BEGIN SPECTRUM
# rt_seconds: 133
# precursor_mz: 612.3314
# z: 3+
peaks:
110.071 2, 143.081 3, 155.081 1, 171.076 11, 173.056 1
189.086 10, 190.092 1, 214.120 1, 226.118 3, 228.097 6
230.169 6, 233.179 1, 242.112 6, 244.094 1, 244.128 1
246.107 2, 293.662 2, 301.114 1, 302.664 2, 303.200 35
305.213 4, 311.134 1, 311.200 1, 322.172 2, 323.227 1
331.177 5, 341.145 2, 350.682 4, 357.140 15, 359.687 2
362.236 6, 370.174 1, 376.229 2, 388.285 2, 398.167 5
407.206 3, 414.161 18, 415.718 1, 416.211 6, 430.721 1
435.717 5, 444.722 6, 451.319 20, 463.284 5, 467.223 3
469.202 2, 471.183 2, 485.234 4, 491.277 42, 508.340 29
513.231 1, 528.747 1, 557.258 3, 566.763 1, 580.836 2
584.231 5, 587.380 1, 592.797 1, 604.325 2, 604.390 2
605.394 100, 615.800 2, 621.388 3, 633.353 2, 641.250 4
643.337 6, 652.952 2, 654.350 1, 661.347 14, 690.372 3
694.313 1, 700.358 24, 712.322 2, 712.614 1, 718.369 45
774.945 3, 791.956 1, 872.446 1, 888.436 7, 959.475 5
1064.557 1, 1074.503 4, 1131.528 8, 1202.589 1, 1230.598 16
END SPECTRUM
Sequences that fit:
1. (tmtpro)-GEP(ox)GGP(ox)GADGVPGK(tmtpro) (75%)
2. something else (25%)
Ions assigned:
y1: 451.32
y2: 508.34
y3: 605.39
y3^2: 303.20
b1: 362.24
b2: 491.28
b3: 604.33
b4: 661.35
b5: 718.37
b7: 888.44
b8: 959.48
b9: 1074.50
b10: 1131.53
b11: 1230.60
y3-18: 587.38
b4-18: 643.34
b5-18: 700.36
a2: 463.28
a4: 633.35
a5: 690.37
a11: 1202.59
int P(ox)G-28: 143.08
int PG: 155.08
int P(ox)G: 171.08
int DG: 173.06
int P(ox)GG: 228.10
int P(ox)GA: 242.11
int GAD: 244.09
int GADG: 301.11
int P(ox)GGP(ox): 341.15
int EP(ox)GG: 357.14
int P(ox)GGP(ox)G: 398.17
int P(ox)GADG: 414.16
int P(ox)GGP(ox)GA: 469.20
int P(ox)GADGV: 513.23
whole tag: 305.21

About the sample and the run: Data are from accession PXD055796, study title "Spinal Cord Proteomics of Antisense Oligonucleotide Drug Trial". The sample was obtained from Homo sapiens. Experimental condition: run type: fraction series; material: spinal cord tissue; extract: high-pH reversed-phase peptide fraction; fraction: 56. Digestion: trypsin. Spectra were recorded on Orbitrap Astral using HCD fragmentation.